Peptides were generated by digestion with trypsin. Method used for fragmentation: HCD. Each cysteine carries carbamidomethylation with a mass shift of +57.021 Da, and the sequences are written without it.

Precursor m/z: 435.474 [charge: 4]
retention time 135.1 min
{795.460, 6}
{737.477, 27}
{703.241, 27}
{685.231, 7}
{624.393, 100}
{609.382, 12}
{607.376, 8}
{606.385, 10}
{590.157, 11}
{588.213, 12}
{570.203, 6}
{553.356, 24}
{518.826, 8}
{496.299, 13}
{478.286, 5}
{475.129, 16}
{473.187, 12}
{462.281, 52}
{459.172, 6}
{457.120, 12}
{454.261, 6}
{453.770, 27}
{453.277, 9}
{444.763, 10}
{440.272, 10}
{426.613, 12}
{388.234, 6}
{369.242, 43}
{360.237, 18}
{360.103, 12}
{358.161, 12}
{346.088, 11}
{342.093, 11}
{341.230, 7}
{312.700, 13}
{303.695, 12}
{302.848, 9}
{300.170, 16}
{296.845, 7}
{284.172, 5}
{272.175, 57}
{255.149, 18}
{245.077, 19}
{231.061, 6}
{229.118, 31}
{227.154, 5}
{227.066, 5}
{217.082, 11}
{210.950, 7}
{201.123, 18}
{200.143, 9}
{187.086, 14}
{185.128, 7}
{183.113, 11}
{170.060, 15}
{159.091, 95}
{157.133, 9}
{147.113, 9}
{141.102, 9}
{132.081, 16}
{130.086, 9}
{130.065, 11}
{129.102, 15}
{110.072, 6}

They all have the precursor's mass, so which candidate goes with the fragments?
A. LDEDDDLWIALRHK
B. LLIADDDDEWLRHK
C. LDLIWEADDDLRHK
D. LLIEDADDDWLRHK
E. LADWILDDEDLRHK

Answer: A (LDEDDDLWIALRHK). The b and y ion matches total 15 for A, 4 for B, 5 for C, 4 for D and 5 for E.

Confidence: firm
Peaks accounted for:
| m/z | ion |
|---|---|
| 147.113 | y1 |
| 284.172 | y2 |
| 440.272 | y3 |
| 553.356 | y4 |
| 624.393 | y5 |
| 312.700 | y5^2 |
| 737.477 | y6 |
| 369.242 | y6^2 |
| 462.281 | y7^2 |
| 518.826 | y8^2 |
| 229.118 | b2 |
| 358.161 | b3 |
| 473.187 | b4 |
| 588.213 | b5 |
| 703.241 | b6 |
| 129.102 | y1-H2O |
| 130.086 | y1-NH3 |
| 453.770 | y7-NH3^2 |
| 570.203 | b5-H2O |
| 685.231 | b6-H2O |
| 201.123 | a2 |
| 157.133 | IA-CO internal |
| 185.128 | IA internal |
| 217.082 | DE-CO internal |
| 227.066 | DE-H2O internal |
| 231.061 | DD internal |
| 245.077 | DE internal |
| 272.175 | LW-CO internal |
| 300.170 | LW internal |
| 341.230 | ALR internal |
| 342.093 | DED-H2O internal |
| 346.088 | DDD internal |
| 360.103 | DED internal |
| 459.172 | DDDL internal |
| 475.129 | DEDD internal |
| 478.286 | ALRH internal |
| 110.072 | imm. H |
| 159.091 | imm. W |